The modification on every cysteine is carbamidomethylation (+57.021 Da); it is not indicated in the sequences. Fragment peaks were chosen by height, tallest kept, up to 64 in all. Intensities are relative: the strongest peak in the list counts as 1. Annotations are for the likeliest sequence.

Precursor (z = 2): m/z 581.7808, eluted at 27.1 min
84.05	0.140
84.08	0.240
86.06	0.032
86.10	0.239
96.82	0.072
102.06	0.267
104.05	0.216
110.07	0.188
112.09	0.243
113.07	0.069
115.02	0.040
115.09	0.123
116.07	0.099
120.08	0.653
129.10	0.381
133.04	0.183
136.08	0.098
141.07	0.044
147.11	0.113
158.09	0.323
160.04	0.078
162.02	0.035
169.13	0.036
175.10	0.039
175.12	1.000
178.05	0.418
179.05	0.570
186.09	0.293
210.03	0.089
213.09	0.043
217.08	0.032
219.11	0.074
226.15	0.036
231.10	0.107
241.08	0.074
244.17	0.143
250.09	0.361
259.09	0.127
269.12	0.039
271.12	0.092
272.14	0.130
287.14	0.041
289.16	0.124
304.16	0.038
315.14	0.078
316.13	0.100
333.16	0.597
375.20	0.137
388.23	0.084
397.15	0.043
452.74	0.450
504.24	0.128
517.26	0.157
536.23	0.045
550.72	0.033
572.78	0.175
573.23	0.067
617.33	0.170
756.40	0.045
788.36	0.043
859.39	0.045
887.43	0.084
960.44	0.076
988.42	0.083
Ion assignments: y1 at 175.12, y2 at 304.16, y3 at 375.20, y4 at 504.24, y5 at 617.33, y7^2+ at 452.74, y8^2+ at 517.26, b2 at 259.09, b6 at 788.36, b7 at 859.39, y1-17 at 158.09, y2-17 at 287.14, y6-17 at 756.40, y7-17 at 887.43, b2-18 at 241.08, a1 at 102.06, a2 at 231.10, precursor-18^2+ at 572.78, imm. E-18 at 84.05, imm. L/I at 86.10, imm. M at 104.05, imm. R-17 at 112.09
Sequence: EEMRLEAER (confidence 99%)
Modifications: none | Theoretical neutral mass: 1161.5448 Da | Precursor error: +1.9 ppm | Bonds covered: 7 of 8 | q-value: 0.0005 | Protein's organism: Homo sapiens | Stretches of unproven order: M3-R4

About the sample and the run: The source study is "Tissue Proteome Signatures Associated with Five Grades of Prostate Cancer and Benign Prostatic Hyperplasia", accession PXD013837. The specimen is from Homo sapiens. Radical prostatectomy tissue in RNAlater, lysed in 6 M urea/DTT, reduced, alkylated, trypsin digested, HLB SPE desalted; nanoLC C18 reversed phase, Orbitrap positive-mode data-dependent HCD, label-free. Recorded for this sample: material: prostate tissue; clinical group: benign prostatic hyperplasia. Peptides were produced with trypsin as the protease. Instrument and fragmentation method: Q Exactive, HCD.